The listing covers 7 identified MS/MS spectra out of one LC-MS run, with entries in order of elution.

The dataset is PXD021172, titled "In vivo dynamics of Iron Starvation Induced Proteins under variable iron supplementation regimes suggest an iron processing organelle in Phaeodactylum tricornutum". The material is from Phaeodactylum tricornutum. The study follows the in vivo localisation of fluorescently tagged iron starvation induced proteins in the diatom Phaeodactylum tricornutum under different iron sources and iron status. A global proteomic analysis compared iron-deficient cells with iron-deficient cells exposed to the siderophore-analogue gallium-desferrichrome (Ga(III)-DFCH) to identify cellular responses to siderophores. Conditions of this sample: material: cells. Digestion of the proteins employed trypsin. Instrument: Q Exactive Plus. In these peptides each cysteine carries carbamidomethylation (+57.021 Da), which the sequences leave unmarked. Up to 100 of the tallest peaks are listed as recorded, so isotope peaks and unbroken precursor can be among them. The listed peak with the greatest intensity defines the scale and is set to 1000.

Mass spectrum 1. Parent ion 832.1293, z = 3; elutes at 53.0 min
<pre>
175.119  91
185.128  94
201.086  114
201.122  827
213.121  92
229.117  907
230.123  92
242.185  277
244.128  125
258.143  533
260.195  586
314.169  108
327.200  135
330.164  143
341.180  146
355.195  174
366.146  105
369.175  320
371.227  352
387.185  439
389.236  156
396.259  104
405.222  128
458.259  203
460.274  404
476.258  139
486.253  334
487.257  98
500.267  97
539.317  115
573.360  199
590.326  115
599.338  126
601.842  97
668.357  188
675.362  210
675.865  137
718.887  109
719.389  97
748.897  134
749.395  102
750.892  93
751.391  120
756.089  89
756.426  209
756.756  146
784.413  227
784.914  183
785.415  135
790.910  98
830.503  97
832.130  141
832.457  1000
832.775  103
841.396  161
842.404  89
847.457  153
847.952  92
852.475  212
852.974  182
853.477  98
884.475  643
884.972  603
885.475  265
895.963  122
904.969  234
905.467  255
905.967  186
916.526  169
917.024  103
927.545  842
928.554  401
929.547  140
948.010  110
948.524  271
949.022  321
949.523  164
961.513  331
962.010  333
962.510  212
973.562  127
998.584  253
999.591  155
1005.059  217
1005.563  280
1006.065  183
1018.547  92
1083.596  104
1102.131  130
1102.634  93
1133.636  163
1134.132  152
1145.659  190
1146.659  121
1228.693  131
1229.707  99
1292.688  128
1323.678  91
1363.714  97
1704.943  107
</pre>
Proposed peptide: VETGVIKPGIHAM(+15.99)FAPSGIIAEIK
Conf.: 0.99
Cleavages seen: 18 of 23
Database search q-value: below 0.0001
From protein: Elongation factor 1 alpha (Q5EUA2)
Precursor neutral mass: 2493.366 Da
Identified fragments: y2 +IK at 260.195, y3 +E at 389.236, y4 +A at 460.274, y5 +I at 573.360, y8 +SGI at 830.503, y9 +P at 927.545, y10 +A at 998.584, y11 +F at 1145.659, y12 +M(+15.99) at 1292.688, y13 +A at 1363.714, y14++ +H at 750.892, y17++ +PGI at 884.475, y18++ +K at 948.524, y19++ +I at 1005.059, y22++ +TGV at 1133.636, y22+++ at 756.089, b2 +VE at 229.117, b3 +T at 330.164, b4 +G at 387.185, b5 +V at 486.253, b6 +I at 599.338, b12++ at 601.842, b13++ +M(+15.99) at 675.362, b14++ +F at 748.897, b15++ +A at 784.413, b18++ +PSG at 904.969, b19++ +I at 961.513, y2-H2O at 242.185, y3-H2O at 371.227, y12-CH4SO at 1228.693, y17-CH4SO++ at 852.475, y18-CH4SO++ at 916.526, b4-H2O at 369.175, b18-H2O++ at 895.963, a2 at 201.122, a5 at 458.259, prec+++ at 832.130, internal IA at 185.128, internal AE at 201.086, internal TGV at 258.143, internal IAE at 314.169, internal PSGI at 355.195, internal AM(+15.99)F at 366.146, internal IKPG at 396.259, internal PGIH at 405.222, internal PGIHA at 476.258, internal PSGIIA at 539.317, b5 isotope at 487.257, b13++ isotope at 675.865, b14++ isotope at 749.395, y14++ isotope at 751.391, y22+++ isotope at 756.426, y22+++ 2nd isotope at 756.756, b15++ isotope at 784.914, b15++ 2nd isotope at 785.415, y17-CH4SO++ isotope at 852.974, y17-CH4SO++ 2nd isotope at 853.477, y17++ isotope at 884.972, y17++ 2nd isotope at 885.475, b18++ isotope at 905.467, b18++ 2nd isotope at 905.967, y18-CH4SO++ isotope at 917.024, y9 isotope at 928.554, y18++ isotope at 949.022, y18++ 2nd isotope at 949.523, b19++ isotope at 962.010, b19++ 2nd isotope at 962.510, y10 isotope at 999.591, y19++ isotope at 1005.563, y19++ 2nd isotope at 1006.065, y22++ isotope at 1134.132, y11 isotope at 1146.659

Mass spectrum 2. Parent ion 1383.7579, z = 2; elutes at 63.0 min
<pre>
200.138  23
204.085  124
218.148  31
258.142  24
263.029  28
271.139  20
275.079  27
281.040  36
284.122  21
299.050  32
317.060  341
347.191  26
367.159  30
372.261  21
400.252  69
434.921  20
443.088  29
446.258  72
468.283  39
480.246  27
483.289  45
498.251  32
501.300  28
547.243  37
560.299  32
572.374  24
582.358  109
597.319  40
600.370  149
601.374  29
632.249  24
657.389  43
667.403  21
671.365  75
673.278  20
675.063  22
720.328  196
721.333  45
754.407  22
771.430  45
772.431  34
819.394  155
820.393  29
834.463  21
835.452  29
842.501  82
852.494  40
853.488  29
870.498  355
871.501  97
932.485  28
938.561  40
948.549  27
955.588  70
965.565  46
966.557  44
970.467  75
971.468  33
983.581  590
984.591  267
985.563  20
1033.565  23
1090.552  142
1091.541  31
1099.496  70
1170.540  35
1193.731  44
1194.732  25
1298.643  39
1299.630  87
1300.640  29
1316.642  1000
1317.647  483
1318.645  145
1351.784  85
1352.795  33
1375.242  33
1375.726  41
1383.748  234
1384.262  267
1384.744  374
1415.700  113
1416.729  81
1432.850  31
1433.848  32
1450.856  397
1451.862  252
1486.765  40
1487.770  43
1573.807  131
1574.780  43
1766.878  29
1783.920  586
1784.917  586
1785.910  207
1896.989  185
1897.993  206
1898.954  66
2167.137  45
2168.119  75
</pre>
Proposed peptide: KASLTVGNVLPLSAVPEGTIVCNVEAK
Conf.: 0.99
Cleavages seen: 20 of 26
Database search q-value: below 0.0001
From protein: 60S ribosomal protein L8 (PTTT1_LOCUS7106, A0A8J9X1P9)
Precursor neutral mass: 2765.501 Da
Identified fragments: y2 +AK at 218.148, y3 +E at 347.191, y4 +V at 446.258, y5 +N at 560.299, y6 +C at 720.328, y7 +V at 819.394, y8 +I at 932.485, y10 +GT at 1090.552, y12 +PE at 1316.642, y13 +V at 1415.700, y14 +A at 1486.765, y17 +PLS at 1783.920, y18 +L at 1896.989, y21 +GNV at 2167.137, b2 +KA at 200.138, b4 +SL at 400.252, b5 +T at 501.300, b6 +V at 600.370, b7 +G at 657.389, b8 +N at 771.430, b9 +V at 870.498, b10 +L at 983.581, b12 +PL at 1193.731, b14 +SA at 1351.784, b15 +V at 1450.856, y12-H2O at 1298.643, y12-NH3 at 1299.630, y17-NH3 at 1766.878, b5-H2O at 483.289, b6-H2O at 582.358, b8-NH3 at 754.407, b9-H2O at 852.494, b10-H2O at 965.565, b15-H2O at 1432.850, a4 at 372.261, a6 at 572.374, a9 at 842.501, a10 at 955.588, prec-NH3++ at 1375.242, prec++ at 1383.748, internal TVG at 258.142, internal VGN at 271.139, internal CN at 275.079, internal PEG at 284.122, internal PEGTI at 498.251, internal PEGTIV at 597.319, b6 isotope at 601.374, y6 isotope at 721.333, b8 isotope at 772.431, y7 isotope at 820.393, b9 isotope at 871.501, b10 isotope at 984.591, b12 isotope at 1194.732, y12-NH3 isotope at 1300.640, y12 isotope at 1317.647, y12 2nd isotope at 1318.645, b14 isotope at 1352.795, b15-H2O isotope at 1433.848, b15 isotope at 1451.862, y14 isotope at 1487.770, y17 isotope at 1784.917, y17 2nd isotope at 1785.910, y18 isotope at 1897.993

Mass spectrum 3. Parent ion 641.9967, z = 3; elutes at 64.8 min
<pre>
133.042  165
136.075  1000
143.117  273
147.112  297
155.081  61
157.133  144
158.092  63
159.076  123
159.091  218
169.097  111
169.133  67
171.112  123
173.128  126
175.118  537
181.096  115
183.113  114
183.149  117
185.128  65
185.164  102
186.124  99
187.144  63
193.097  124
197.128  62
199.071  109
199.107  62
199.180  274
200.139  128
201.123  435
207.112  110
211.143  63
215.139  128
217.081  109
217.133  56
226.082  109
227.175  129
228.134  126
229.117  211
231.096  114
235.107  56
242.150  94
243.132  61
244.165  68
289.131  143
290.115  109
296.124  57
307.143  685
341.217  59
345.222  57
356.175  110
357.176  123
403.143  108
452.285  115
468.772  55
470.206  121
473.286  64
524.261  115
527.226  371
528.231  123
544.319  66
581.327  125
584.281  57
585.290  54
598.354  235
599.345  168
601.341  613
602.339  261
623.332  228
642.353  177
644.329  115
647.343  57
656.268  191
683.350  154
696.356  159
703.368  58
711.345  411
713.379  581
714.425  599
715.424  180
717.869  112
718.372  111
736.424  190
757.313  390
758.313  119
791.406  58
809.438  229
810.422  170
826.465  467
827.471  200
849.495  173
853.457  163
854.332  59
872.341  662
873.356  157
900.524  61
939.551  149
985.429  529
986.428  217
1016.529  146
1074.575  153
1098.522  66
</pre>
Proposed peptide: DLKLENILIDTEGYCK
Conf.: 0.99
Cleavages seen: 12 of 15
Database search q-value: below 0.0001
From protein: Uncharacterized protein (PHATRDRAFT_3730, B7G4C0)
Precursor neutral mass: 1922.968 Da
Identified fragments: y1 +K at 147.112, y2 +C at 307.143, y3 +Y at 470.206, y4 +G at 527.226, y5 +E at 656.268, y6 +T at 757.313, y7 +D at 872.341, y8 +I at 985.429, y9 +L at 1098.522, b2 +DL at 229.117, b5 +KLE at 599.345, b6 +N at 713.379, b7 +I at 826.465, b8 +L at 939.551, y2-H2O at 289.131, y2-NH3 at 290.115, y7-H2O at 854.332, b4-H2O at 452.285, b5-H2O at 581.327, b6-NH3 at 696.356, b7-NH3 at 809.438, a2 at 201.123, internal DT-H2O at 199.071, internal IL-CO at 199.180, internal NI-CO at 200.139, internal LE-CO at 215.139, internal DT at 217.081, internal IL at 227.175, internal NI at 228.134, internal TE at 231.096, internal LE at 243.132, internal NIL at 341.217, internal LEN at 357.176, internal DTEG at 403.143, Imm-C(cam) at 133.042, Imm-Y at 136.075, y4 isotope at 528.231, y6 isotope at 758.313, b7 isotope at 827.471, y8 isotope at 986.428

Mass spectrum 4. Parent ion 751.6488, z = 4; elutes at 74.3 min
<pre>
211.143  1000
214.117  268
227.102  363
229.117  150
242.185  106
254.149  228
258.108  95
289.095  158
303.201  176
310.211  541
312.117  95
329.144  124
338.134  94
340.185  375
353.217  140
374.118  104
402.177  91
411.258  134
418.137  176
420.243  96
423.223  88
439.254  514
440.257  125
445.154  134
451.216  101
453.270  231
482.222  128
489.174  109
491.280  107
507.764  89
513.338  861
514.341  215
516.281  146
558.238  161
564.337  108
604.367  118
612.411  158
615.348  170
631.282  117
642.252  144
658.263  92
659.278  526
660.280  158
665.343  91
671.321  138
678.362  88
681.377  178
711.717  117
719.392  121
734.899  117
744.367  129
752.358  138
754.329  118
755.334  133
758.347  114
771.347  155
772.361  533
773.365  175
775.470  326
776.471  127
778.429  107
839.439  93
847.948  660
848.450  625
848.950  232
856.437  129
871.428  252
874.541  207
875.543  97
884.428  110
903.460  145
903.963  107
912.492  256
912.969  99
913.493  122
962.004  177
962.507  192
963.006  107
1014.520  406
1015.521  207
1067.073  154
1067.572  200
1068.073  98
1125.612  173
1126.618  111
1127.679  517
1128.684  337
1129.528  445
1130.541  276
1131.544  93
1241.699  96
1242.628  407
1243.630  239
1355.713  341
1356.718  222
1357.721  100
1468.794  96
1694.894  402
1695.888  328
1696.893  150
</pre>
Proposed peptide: ICQEAGLVPIVEPEILIDGTHDLATTAK
Conf.: 0.99
Cleavages seen: 14 of 27
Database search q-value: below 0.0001
From protein: Fructose-bisphosphate aldolase (FbaC5, B7GE67)
Precursor neutral mass: 3002.566 Da
Identified fragments: y4 at 420.243, y5 +A at 491.280, y6 +L at 604.367, y7 +D at 719.392, y10 +GTH at 1014.520, y10++ at 507.764, y12 +ID at 1242.628, y13 +L at 1355.713, y13++ at 678.362, y14 +I at 1468.794, y14++ at 734.899, y16 +PE at 1694.894, y16++ at 847.948, y18++ +VE at 962.004, y20++ +PI at 1067.073, y20+++ at 711.717, b3 +ICQ at 402.177, b6 +EAG at 659.278, b7 +L at 772.361, b8 +V at 871.428, y16-NH3++ at 839.439, y17-H2O++ at 903.460, b6-NH3 at 642.252, b7-NH3 at 755.334, a6 at 631.282, a7 at 744.367, internal EAG at 258.108, internal LVP at 310.211, internal QEA at 329.144, internal PEI at 340.185, internal CQE at 418.137, internal PIVE at 439.254, internal PEIL at 453.270, internal CQEA at 489.174, internal PIVEPE at 665.343, internal PEILID at 681.377, internal PIVE isotope at 440.257, b6 isotope at 660.280, b7 isotope at 773.365, y16++ isotope at 848.450, y16++ 2nd isotope at 848.950, y17-H2O++ isotope at 903.963, y18++ isotope at 962.507, y18++ 2nd isotope at 963.006, y10 isotope at 1015.521, y20++ isotope at 1067.572, y20++ 2nd isotope at 1068.073, y12 isotope at 1243.630, y13 isotope at 1356.718, y13 2nd isotope at 1357.721, y16 isotope at 1695.888, y16 2nd isotope at 1696.893

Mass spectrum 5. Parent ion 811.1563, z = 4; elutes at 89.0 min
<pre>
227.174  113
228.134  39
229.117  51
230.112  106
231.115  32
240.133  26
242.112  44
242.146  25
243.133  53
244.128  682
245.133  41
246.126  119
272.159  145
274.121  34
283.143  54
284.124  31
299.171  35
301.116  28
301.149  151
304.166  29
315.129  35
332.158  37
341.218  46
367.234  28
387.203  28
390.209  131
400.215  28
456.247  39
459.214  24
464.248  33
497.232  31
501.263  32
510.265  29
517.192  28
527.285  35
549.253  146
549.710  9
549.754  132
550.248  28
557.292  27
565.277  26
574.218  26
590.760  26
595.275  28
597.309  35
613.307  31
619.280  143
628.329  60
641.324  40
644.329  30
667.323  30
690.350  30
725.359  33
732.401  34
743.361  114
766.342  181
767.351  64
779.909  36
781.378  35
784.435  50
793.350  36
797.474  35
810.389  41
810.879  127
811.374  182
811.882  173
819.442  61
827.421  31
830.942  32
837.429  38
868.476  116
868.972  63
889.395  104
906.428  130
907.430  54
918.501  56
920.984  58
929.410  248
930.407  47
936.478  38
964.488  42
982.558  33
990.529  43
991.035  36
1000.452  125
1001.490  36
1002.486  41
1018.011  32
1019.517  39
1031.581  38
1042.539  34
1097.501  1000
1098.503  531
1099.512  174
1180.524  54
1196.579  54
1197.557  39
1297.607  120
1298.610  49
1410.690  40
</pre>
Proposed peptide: LINDATDYLGQEVTQAVITVPAYFNDSQR
Conf.: 0.99
Cleavages seen: 17 of 28
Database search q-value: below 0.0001
From protein: Chaperone protein dnaK (dnaK, A0T0H7)
Precursor neutral mass: 3240.596 Da
Identified fragments: y3 +SQR at 390.209, y5 +ND at 619.280, y6 +F at 766.342, y7 +Y at 929.410, y8 +A at 1000.452, y9 +P at 1097.501, y9++ at 549.253, y10 +V at 1196.579, y11 +T at 1297.607, y12 +I at 1410.690, b2 +LI at 227.174, b3 +N at 341.218, b4 +D at 456.247, b5 +A at 527.285, b6 +T at 628.329, b7 +D at 743.361, b8 +Y at 906.428, b9 +L at 1019.517, b5-NH3 at 510.265, b7-H2O at 725.359, b8-NH3 at 889.395, b9-H2O at 1001.490, b9-NH3 at 1002.486, internal IN at 228.134, internal EV at 229.117, internal TQ at 230.112, internal LGQ at 299.171, internal NDA at 301.116, internal TQA at 301.149, internal GQE at 315.129, internal PAY at 332.158, internal TQ isotope at 231.115, y9++ isotope at 549.754, y6 isotope at 767.351, b8 isotope at 907.430, y7 isotope at 930.407, y9 isotope at 1098.503, y9 2nd isotope at 1099.512, y11 isotope at 1298.610

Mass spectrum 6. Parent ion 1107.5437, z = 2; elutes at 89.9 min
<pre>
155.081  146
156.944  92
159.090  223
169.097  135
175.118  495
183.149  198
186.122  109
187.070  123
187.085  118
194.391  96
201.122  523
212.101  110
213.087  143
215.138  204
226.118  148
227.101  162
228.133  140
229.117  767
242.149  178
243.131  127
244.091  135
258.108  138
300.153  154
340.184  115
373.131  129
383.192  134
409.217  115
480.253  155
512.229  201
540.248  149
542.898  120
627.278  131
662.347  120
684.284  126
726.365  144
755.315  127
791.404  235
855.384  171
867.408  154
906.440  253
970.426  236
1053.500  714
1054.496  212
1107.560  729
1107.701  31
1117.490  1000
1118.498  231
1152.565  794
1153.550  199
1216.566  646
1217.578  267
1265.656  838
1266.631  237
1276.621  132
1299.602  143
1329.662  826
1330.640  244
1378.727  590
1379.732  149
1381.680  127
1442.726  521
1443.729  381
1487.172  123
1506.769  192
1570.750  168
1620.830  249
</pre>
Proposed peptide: DLATENGALLVFDEVM(+15.99)TGFR
Conf.: 0.99
Cleavages seen: 12 of 19
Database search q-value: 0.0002
From protein: glutamate-1-semialdehyde 2,1-aminomutase (PTTT1_LOCUS9835, A0A8J9S1V9)
Precursor neutral mass: 2213.073 Da
Identified fragments: y1 +R at 175.118, y4 +TGF at 480.253, y5 +M(+15.99) at 627.278, y6 +V at 726.365, y7 +E at 855.384, y8 +D at 970.426, y9 +F at 1117.490, y10 +V at 1216.566, y11 +L at 1329.662, y12 +L at 1442.726, b2 +DL at 229.117, b3 +A at 300.153, y7-CH4SO at 791.404, y9-CH4SO at 1053.500, y10-CH4SO at 1152.565, y12-CH4SO at 1378.727, y15-CH4SO at 1620.830, b4-H2O at 383.192, b5-H2O at 512.229, b7-NH3 at 684.284, b8-NH3 at 755.315, b9-H2O at 867.408, b15-NH3 at 1570.750, a2 at 201.122, internal GAL at 242.149, internal EN at 244.091, y9-CH4SO isotope at 1054.496, y9 isotope at 1118.498, y10 isotope at 1217.578, y12-CH4SO isotope at 1379.732, y12 isotope at 1443.729

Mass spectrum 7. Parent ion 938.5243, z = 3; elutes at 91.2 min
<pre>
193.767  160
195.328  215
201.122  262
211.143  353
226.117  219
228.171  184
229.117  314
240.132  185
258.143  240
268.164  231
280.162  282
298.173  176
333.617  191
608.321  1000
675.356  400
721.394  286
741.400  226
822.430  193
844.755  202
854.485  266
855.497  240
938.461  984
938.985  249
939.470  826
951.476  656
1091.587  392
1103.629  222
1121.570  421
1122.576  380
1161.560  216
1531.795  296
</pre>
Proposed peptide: GDVKDILLLDVTPLSLGIETLGGVM(+15.99)TK
Conf.: 0.90
Cleavages seen: 8 of 26
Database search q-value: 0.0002
From protein: Molecular chaperone DnaK (PTTT1_LOCUS3338, A0A8J9T522)
Precursor neutral mass: 2812.551 Da
Identified fragments: y7 at 721.394, y8 +T at 822.430, y9 +E at 951.476, y11 +GI at 1121.570, y15 at 1531.795, b7 at 741.400, b8 +L at 854.485, b21++ at 1103.629, internal SLG-H2O at 240.132, internal SLG at 258.143, internal VTP-H2O at 280.162, internal VTP at 298.173, y11 isotope at 1122.576